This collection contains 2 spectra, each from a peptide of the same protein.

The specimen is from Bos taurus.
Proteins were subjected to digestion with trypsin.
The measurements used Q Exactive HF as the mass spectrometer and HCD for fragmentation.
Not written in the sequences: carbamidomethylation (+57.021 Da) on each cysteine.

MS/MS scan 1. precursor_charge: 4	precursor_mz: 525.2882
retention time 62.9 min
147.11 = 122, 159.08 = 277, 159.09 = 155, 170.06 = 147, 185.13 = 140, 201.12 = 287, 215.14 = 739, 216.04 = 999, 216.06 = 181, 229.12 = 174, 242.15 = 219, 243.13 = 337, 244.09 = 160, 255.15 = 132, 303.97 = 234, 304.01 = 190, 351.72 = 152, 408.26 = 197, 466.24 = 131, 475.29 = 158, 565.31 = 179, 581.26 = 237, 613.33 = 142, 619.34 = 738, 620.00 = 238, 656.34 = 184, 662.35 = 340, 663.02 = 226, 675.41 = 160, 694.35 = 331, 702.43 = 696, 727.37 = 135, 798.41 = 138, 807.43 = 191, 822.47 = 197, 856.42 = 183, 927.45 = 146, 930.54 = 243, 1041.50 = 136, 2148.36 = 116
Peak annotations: 147.11 -> y1, 702.43 -> y6, 351.72 -> y6++, 408.26 -> y7++, 930.54 -> y8, 565.31 -> y10++, 619.34 -> y16+++, 662.35 -> y17+++, 243.13 -> b2, 856.42 -> b7, 727.37 -> b13++, 215.14 -> a2, 159.08 -> int(GT), 185.13 -> int(LA), 201.12 -> int(EV-CO), 229.12 -> int(EV), 244.09 -> int(QD)
Proposed peptide: LEVERDNLAQDLGTLRQK
Match probability: 99%

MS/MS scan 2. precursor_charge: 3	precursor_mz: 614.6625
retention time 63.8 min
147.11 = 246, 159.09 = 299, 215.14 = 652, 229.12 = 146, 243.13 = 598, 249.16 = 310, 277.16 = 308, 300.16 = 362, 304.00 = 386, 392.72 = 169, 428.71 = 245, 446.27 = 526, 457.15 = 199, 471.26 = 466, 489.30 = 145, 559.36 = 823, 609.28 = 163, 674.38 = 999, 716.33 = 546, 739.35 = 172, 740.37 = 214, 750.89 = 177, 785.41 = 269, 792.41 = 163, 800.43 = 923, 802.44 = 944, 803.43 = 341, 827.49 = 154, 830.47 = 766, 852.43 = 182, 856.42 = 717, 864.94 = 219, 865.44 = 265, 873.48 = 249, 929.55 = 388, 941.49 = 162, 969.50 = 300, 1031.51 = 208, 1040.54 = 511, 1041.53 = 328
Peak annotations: 446.27 -> y4, 559.36 -> y5, 674.38 -> y6, 802.44 -> y7, 873.48 -> y8, 750.89 -> y13++, 800.43 -> y14++, 864.94 -> y15++, 243.13 -> b2, 856.42 -> b7, 428.71 -> b7++, 969.50 -> b8, 1040.54 -> b9, 785.41 -> y7-NH3, 392.72 -> y7-H2O++, 215.14 -> a2, 229.12 -> int(EV), 865.44 -> y15++ isotope
Proposed peptide: LEVERDNLAQDLGTLR
Match probability: 99%

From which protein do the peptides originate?
Glial fibrillary acidic protein (GFAP, Q28115).

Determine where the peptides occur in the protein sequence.
LEVERDNLAQDLGTLR (133-148), LEVERDNLAQDLGTLRQK (133-150).

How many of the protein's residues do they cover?
They cover 4% of the protein, 18 of its 428 residues.